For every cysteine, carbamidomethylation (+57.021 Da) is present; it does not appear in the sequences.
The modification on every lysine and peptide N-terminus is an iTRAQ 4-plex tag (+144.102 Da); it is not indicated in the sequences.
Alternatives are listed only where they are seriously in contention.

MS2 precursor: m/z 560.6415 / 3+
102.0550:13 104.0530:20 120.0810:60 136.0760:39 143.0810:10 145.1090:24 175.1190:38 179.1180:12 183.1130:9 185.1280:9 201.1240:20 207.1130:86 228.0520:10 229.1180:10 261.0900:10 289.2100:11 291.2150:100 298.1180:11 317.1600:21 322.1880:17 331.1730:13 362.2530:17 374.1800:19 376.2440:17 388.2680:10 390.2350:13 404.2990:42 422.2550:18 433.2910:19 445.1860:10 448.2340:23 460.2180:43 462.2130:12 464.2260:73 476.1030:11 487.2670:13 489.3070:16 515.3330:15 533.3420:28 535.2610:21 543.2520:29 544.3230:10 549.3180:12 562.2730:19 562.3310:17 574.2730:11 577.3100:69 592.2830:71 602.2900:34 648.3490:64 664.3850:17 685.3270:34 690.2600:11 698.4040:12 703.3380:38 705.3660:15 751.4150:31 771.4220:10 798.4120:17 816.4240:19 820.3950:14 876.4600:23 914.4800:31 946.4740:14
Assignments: y1 291.2150, y2 404.2990, y3 533.3420, y4 664.3850, y5 751.4150, b2 374.1800, b3 487.2670, b4 602.2900, b5 703.3380, b6 816.4240, y3-18 515.3330, b5-18 685.3270, b6-18 798.4120, immonium E 102.0550, immonium M 104.0530, tag ion 145.1090
Assignment: NDLDTLLSMEIK - 0.99
Modifications: only the fixed ones
Formula: C67[13C]6H126N16[15N]2O24S
Precursor error: -1.7 ppm
Matched intensity: 29%
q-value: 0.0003
Measured neutral mass: 1678.903 Da
Stretches of unproven order: N1-D2

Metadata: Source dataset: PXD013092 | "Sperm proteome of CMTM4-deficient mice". The material is from Mus musculus. Recorded for this sample: material: sperm; itraq mix: Cmtm4 knockout and wild type. Peptides were produced with trypsin as the protease. Instrument used: Q Exactive.